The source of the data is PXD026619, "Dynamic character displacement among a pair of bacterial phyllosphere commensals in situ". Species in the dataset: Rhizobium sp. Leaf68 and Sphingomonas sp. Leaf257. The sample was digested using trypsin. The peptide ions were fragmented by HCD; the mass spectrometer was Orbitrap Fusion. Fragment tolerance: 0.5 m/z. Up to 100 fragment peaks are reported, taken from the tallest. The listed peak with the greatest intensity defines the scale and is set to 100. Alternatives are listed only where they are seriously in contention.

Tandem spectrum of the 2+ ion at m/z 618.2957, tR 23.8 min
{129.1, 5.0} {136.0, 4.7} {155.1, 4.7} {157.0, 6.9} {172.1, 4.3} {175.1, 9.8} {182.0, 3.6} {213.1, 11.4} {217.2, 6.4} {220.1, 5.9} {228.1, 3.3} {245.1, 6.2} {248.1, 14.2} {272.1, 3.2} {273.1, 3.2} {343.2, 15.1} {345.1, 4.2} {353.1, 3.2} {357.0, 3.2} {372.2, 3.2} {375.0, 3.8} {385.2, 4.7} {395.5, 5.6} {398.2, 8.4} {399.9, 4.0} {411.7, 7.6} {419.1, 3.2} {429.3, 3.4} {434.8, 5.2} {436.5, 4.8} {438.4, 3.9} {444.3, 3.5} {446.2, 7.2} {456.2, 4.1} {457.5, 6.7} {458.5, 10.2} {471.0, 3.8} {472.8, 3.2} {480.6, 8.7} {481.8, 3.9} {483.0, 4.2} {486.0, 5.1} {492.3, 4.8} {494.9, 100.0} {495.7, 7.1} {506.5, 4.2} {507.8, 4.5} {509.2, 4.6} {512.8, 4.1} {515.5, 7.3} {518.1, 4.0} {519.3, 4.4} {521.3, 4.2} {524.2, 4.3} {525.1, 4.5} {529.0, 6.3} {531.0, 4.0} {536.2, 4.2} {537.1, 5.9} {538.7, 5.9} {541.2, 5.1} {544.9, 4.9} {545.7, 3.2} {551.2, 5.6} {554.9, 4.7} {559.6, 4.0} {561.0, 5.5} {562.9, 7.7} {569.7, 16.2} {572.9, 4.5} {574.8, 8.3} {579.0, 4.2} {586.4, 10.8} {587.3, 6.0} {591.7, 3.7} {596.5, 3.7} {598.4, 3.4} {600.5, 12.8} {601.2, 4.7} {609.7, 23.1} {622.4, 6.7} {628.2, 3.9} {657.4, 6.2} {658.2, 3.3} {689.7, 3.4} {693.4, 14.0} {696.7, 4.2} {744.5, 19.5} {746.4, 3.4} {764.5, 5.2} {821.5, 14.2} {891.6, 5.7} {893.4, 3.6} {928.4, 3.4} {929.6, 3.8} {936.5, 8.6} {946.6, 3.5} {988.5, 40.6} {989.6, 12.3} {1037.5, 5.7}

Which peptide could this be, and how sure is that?
SC(+57.02)PFSAKDAPR (confidence 0.99)

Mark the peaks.
175.1 [y1], 272.1 [y2], 343.2 [y3], 586.4 [y5], 657.4 [y6], 744.5 [y7], 988.5 [y9], 494.9 [y9(2+)], 574.8 [y10(2+)], 248.1 [b2], 345.1 [b3], 492.3 [b4], 893.4 [b8], 220.1 [a2], 936.5 [a9], 658.2 [y6 isotope], 989.6 [y9 isotope]

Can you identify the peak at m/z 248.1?
Assignment for m/z 248.1: b2, i.e. the first 2 residues (SC), charge 1+.